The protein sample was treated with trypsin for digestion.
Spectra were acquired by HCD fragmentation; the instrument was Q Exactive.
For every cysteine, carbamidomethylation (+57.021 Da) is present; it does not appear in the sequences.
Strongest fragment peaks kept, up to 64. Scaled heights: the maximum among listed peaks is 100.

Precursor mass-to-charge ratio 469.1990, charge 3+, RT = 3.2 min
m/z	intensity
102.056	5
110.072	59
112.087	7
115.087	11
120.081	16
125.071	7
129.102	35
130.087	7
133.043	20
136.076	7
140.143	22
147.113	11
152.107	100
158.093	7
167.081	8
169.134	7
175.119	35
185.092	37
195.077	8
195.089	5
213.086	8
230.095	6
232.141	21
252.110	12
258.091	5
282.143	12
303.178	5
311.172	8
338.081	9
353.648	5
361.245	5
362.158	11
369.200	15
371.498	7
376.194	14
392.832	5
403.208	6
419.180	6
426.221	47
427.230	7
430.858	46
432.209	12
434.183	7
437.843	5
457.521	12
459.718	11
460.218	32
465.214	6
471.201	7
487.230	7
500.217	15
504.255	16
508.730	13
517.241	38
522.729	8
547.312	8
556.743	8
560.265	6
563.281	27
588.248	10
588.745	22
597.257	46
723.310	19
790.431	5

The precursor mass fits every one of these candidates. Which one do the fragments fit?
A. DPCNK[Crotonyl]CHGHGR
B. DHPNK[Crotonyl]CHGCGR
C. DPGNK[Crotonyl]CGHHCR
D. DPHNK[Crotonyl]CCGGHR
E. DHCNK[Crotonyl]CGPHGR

Pick A, DPCNK[Crotonyl]CHGHGR. The matched b and y ions number 12 for A, 2 for B, 3 for C, 5 for D and 3 for E.

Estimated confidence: 99%
Peak assignments: 110.072: imm. H | 426.221: y(4) | 597.257: y(9)++ | 430.858: y(10)+++ | 517.241: y(8)++ | 185.092: a(2) | 175.119: y(1) | 460.218: y(7)++ | 563.281: y(5) | 588.745: y(9)-NH3++ | 232.141: y(2) | 133.043: imm. C(cam) | 723.310: y(6) | 369.200: y(3) | 508.730: y(8)-NH3++ | 282.143: y(5)++ | 252.110: internal GHG | 362.158: y(6)++ | 195.077: b(2)-H2O | 213.086: b(2) | 311.172: internal NK[Crotonyl] | 471.201: internal CNK[Crotonyl] | 158.093: y(1)-NH3 | 112.087: imm. R-NH3 | 230.095: internal PC-CO | 353.648: y(6)-NH3++ | 195.089: internal HG | 258.091: internal PC